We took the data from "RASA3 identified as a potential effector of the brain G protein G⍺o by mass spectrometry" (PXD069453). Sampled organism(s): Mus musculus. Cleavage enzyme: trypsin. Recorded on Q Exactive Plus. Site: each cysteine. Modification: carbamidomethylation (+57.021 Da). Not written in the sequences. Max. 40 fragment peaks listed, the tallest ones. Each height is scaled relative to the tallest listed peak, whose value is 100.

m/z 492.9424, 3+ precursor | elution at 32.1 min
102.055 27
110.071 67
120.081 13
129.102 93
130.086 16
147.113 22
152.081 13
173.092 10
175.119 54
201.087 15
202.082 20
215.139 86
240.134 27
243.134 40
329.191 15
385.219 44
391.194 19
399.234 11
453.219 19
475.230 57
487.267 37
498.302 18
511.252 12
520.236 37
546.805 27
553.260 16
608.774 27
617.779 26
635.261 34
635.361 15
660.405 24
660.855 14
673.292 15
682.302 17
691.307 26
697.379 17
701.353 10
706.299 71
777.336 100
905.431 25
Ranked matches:
1. RLDIHQGTARPGR, 0.99
Molecular formula: C61H105N25O18
Theoretical neutral mass: 1475.8069 Da
Mass error: -1.1 ppm
Matched intensity: 25%
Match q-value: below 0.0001
Order not fixed by the main ion series: L2-D3, Q6-R10, P11-G12
What each peak is:
102.055 27 n/a
110.071 67 immonium H
120.081 13 n/a
129.102 93 n/a
130.086 16 n/a
147.113 22 n/a
152.081 13 n/a
173.092 10 n/a
175.119 54 y1
201.087 15 n/a
202.082 20 n/a
215.139 86 n/a
240.134 27 n/a
243.134 40 n/a
329.191 15 y3
385.219 44 b3
391.194 19 n/a
399.234 11 n/a
453.219 19 n/a
475.230 57 n/a
487.267 37 p-NH3 3+
498.302 18 b4
511.252 12 n/a
520.236 37 n/a
546.805 27 y10 2+
553.260 16 n/a
608.774 27 n/a
617.779 26 n/a
635.261 34 n/a
635.361 15 b5
660.405 24 n/a
660.855 14 y12 2+
673.292 15 n/a
682.302 17 n/a
691.307 26 n/a
697.379 17 y7-NH3
701.353 10 n/a
706.299 71 n/a
777.336 100 n/a
905.431 25 n/a
Apparently also in the isolation window: LEEAEKAADESER [z=3] - 243.134 (b2) | 391.194 (y3) | 520.236 (y4) | 635.261 (y5) | 706.299 (y6) | 777.336 (y7) | 905.431 (y8)